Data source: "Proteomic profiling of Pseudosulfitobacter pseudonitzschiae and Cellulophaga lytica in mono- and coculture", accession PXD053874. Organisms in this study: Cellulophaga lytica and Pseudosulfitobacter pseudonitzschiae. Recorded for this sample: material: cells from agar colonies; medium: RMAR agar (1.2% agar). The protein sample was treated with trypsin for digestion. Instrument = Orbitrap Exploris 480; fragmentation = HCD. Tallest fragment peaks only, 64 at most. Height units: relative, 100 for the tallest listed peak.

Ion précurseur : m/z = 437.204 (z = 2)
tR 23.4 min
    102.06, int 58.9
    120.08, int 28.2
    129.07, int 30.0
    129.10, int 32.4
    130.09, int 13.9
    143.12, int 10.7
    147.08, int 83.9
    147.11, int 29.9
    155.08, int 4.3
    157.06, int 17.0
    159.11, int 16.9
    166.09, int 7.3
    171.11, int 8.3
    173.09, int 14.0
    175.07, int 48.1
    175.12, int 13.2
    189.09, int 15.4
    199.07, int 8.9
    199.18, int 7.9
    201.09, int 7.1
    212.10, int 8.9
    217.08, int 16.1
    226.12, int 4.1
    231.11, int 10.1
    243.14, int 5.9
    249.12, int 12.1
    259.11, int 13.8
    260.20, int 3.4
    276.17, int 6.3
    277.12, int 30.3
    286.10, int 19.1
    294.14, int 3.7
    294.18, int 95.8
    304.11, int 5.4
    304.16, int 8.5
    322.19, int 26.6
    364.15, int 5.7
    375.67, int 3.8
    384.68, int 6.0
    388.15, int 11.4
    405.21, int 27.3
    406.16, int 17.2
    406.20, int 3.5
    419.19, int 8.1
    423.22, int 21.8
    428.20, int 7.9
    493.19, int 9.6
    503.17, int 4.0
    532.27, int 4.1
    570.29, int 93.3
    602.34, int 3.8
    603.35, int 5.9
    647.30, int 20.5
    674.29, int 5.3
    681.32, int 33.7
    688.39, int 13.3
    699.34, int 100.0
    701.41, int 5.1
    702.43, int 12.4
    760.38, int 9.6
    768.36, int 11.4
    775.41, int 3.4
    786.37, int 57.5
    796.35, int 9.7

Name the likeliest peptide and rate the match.
SSEFEFK
Estimated probability: 99%

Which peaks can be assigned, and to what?
- 699.34: y5
- 294.18: y2
- 570.29: y4
- 147.08: a2
- 102.06: immonium E
- 786.37: y6
- 175.07: b2
- 681.32: y5-H2O
- 129.10: y1-H2O
- 277.12: int(EF)
- 147.11: y1
- 120.08: immonium F
- 405.21: y3-H2O
- 423.22: y3
- 286.10: b3-H2O
- 157.06: b2-H2O
- 217.08: int(SE)
- 189.09: int(SE-CO)
- 130.09: y1-NH3
- 259.11: int(EF-H2O)
- 249.12: int(EF-CO)
- 768.36: y6-H2O
- 493.19: int(SEFE)
- 199.07: int(SE-H2O)
- 428.20: precursor-H2O++
- 276.17: y2-H2O
- 384.68: y6-H2O++
- 364.15: int(SEF)
- 304.11: b3

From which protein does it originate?
ATPase associated with various cellular activities AAA_3 (Celly_0211, F0RGM1, Cellulophaga lytica), residues 102 to 108.

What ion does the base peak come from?
The annotation at m/z 699.34 is y5, which stands for the last 5 residues (EFEFK), charge 1+.